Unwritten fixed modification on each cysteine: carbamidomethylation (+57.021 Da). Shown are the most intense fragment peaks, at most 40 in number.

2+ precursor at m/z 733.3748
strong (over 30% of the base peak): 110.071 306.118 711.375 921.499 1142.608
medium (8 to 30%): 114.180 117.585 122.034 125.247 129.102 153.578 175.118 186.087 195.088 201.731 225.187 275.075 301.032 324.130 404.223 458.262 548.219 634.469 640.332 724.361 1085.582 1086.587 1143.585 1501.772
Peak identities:
110.07 → Imm-H
175.12 → y1
186.09 → int GGA
306.12 → b3-H2O
324.13 → b3
404.22 → y4
548.22 → b7-H2O
724.36 → parent-H2O++
1142.61 → y13
Ranking:
  EGHGGGAAAQLLAASR - 0.60

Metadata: The sample is from Nitrospira moscoviensis. Sample conditions: run type: fraction series; strain: M-1; genome: NZ_CP011801.1; material: cells; medium: NOB mineral salts medium with nitrite; setting: membrane bioreactor, steady state; extract: soluble protein fraction, high pH reversed-phase fractionated; fraction: high pH fraction 4. Protein cleavage by trypsin. For these measurements the instrument was Q Exactive.